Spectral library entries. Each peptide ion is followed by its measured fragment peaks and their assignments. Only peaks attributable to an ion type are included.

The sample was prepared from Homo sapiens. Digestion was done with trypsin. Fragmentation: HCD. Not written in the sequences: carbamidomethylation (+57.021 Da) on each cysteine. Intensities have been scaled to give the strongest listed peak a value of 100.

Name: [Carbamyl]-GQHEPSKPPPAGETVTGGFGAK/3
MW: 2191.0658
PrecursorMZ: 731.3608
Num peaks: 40
120.081 15 imm(F)
129.103 38 y1-H2O
130.087 10 y1-NH3
147.113 18 y1
195.113 8 int PP
216.134 16 int SK
249.099 12 int HE-H2O
267.111 30 int HE
275.171 13 y3
313.187 19 int PSK
338.157 15 a3
349.126 8 b3-NH3
366.152 41 b3
443.713 12 b8-H2O²⁺
452.719 8 b8²⁺
467.200 17 a4
478.168 16 b4-NH3
495.195 88 b4
501.245 9 b9²⁺
536.286 14 y6
596.306 15 y13²⁺
637.332 30 y7
644.831 66 y14²⁺
655.334 12 y20³⁺
655.668 20 y20³⁺ iso1
679.274 10 b6
693.358 100 y15²⁺
725.691 15 parent-NH3³⁺
736.402 11 y8
757.411 7 y16²⁺
807.376 16 b7
837.448 18 y9
849.447 43 y18²⁺
904.962 11 y19-H2O²⁺
913.970 9 y19²⁺
1023.514 24 y11
1094.552 16 y12
1191.601 46 y13
1288.655 37 y14
1385.707 30 y15
ID confidence: 99%

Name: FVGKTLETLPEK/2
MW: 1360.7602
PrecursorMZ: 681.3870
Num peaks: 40
120.081 48 imm(F)
129.102 49 y1-H2O
130.086 14 y1-NH3
147.112 18 y1
186.123 48 int GK
187.144 3 int TL-CO
197.128 5 int TL-H2O
199.107 12 int PE-CO
215.138 4 int TL
219.148 65 a2
227.102 26 int PE
247.143 12 b2
258.143 10 y2-H2O
276.154 8 y2
287.171 3 int GKT
304.164 3 b3
344.180 6 int TLE
355.196 10 y3-H2O
373.207 100 y3
400.256 4 int GKTL
432.260 4 b4
486.290 9 y4
533.303 5 b5
549.310 4 y10-H2O²⁺
558.316 11 y10²⁺
587.339 14 y5
607.847 4 y11²⁺
646.389 3 b6
698.375 4 y6-H2O
716.378 13 y6
775.432 4 b7
829.463 19 y7
858.470 3 b8-H2O
876.481 3 b8
912.494 8 y8-H2O
930.510 41 y8
971.553 5 b9-H2O
989.563 7 b9
1058.611 4 y9
1115.626 30 y10
ID confidence: 99%